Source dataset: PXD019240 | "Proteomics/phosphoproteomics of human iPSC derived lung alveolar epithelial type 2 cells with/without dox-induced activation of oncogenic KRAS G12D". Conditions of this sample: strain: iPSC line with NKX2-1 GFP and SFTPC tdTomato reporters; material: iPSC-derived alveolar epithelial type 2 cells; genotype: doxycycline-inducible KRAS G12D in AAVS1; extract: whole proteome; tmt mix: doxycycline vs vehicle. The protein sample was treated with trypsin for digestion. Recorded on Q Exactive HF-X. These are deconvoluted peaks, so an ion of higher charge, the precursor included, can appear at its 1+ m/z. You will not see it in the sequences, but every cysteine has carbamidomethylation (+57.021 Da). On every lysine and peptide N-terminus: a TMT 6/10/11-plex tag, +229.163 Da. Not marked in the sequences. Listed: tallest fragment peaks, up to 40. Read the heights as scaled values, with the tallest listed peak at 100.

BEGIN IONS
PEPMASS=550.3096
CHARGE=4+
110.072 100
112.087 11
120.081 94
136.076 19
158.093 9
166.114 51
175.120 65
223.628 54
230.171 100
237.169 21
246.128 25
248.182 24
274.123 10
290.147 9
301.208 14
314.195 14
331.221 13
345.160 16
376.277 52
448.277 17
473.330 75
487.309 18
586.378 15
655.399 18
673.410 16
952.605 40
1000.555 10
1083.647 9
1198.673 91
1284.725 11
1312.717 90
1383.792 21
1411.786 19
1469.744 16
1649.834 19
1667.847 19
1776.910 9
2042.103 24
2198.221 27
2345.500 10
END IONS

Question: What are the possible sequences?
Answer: AFFKMDNVLIDDRR
Probability: 99%

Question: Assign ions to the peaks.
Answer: {"175.120": "y1", "331.221": "y2", "166.114": "y2^2", "223.628": "y3^2", "1000.555": "y8", "301.208": "b1", "448.277": "b2", "952.605": "b4", "1083.647": "b5", "1198.673": "b6", "1312.717": "b7", "1411.786": "b8", "158.093": "y1-NH3", "314.195": "y2-NH3", "1284.725": "a7", "1383.792": "a8", "2198.221": "precursor", "112.087": "imm. R-NH3", "120.081": "imm. F", "230.171": "whole tag"}

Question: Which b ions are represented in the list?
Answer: b1, b2, b4, b5, b6, b7 and b8.

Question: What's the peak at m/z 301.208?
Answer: The ion observed at m/z 301.208 is b1. It represents the first residue (A), charge 1+.

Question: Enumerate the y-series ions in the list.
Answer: y1, y2, y3 and y8.

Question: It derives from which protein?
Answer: Peptidyl-prolyl cis-trans isomerase-like 4 (PPIL4, Q8WUA2), residues 297 to 310.